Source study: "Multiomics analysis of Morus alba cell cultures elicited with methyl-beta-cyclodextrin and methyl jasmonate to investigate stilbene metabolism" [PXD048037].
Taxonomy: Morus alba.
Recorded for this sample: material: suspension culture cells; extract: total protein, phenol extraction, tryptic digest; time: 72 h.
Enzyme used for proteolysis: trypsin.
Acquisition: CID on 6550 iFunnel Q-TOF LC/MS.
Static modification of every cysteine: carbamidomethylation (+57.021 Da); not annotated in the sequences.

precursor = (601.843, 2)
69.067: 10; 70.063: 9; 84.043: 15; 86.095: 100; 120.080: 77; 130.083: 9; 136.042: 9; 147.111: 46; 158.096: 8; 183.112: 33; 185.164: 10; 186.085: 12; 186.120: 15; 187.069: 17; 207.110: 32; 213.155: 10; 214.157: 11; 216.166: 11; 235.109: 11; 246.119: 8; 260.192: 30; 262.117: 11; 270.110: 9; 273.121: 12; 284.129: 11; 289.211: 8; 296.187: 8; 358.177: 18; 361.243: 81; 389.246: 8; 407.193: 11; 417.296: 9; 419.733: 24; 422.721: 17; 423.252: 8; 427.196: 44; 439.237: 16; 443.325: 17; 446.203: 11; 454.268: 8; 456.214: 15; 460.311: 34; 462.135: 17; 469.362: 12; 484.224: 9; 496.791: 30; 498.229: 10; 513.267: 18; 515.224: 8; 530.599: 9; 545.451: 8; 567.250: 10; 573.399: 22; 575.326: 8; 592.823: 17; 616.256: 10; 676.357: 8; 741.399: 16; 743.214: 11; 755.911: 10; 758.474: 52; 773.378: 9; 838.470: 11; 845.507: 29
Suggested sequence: (pyro)-QVFSGQIVTLK - confident
Mods: cyclisation to pyroglutamate on the N-terminus
Formula: C56H91N13O16
Intensity explained: 58%
Backbone bonds with an ion: 8 of 10
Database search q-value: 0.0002
Neutral mass: 1201.671 Da
Order not fixed by the main ion series: Q1-V2, G5-Q6
Fragment annotation: 84.043 (a1) | 86.095 (imm L/I) | 120.080 (imm F) | 147.111 (y1) | 183.112 (a2) | 186.085 (int GQ) | 207.110 (int FS-28) | 235.109 (int FS) | 260.192 (y2) | 273.121 (int SGQ) | 358.177 (b3) | 361.243 (y3) | 423.252 (y8^2+) | 427.196 (b4-18) | 460.311 (y4) | 484.224 (b5-18) | 496.791 (y9^2+) | 573.399 (y5) | 758.474 (y7) | 845.507 (y8)